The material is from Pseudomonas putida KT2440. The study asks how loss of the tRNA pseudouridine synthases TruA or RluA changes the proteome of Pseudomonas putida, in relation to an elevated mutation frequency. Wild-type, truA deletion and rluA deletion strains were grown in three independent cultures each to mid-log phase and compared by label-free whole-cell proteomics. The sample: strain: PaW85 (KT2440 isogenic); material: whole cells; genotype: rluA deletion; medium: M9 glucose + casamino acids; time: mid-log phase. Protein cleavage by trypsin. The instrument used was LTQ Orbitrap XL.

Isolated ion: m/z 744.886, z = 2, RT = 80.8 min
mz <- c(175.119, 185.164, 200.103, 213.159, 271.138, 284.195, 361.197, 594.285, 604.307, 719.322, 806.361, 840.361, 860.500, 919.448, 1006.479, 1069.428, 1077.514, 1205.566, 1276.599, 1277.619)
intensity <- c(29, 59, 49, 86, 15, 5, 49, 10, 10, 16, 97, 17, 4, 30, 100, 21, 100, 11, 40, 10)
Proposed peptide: VLAQASLSDETAQR (very high)
Theoretical neutral mass: 1487.7580 Da
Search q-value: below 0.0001
Source protein: threonine-phosphate decarboxylase (cobC, Q88M98)
Taxon: Pseudomonas putida
Fragment annotation:
175.119 y1+
185.164 a2+
200.103 int AQ
213.159 b2+
271.138 int AQA
284.195 b3+
594.285 y11-H2O++
604.307 y5+
719.322 y6+
806.361 y7+
919.448 y8+
1006.479 y9+
1077.514 y10+
1205.566 y11+
1276.599 y12+